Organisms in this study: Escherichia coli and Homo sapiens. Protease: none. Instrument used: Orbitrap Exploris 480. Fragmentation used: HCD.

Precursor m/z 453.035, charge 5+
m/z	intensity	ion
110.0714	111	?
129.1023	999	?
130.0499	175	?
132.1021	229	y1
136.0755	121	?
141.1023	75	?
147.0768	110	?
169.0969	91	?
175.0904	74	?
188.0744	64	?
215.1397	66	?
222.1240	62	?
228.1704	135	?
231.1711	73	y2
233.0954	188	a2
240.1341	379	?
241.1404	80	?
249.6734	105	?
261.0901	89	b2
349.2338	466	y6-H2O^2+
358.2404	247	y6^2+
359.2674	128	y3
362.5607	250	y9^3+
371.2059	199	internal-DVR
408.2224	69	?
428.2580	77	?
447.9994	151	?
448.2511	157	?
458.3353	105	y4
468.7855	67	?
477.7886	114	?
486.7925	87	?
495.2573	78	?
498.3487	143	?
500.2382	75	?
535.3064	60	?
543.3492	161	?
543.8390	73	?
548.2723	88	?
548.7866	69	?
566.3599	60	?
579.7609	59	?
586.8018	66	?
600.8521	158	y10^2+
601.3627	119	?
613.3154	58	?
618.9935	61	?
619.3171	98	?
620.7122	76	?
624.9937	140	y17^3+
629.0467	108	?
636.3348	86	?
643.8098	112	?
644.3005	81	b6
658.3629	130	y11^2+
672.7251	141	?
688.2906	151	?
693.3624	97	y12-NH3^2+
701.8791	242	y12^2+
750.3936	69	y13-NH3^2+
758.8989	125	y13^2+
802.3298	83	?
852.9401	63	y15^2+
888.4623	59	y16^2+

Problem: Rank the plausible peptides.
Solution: MEKPASTNSDDVRDEKVKVL
Estimated confidence: 0.99

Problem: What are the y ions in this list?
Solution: y1, y2, y3, y4, y6, y9, y10, y11, y12, y13, y15, y16 and y17.

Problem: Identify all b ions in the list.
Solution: b2 and b6.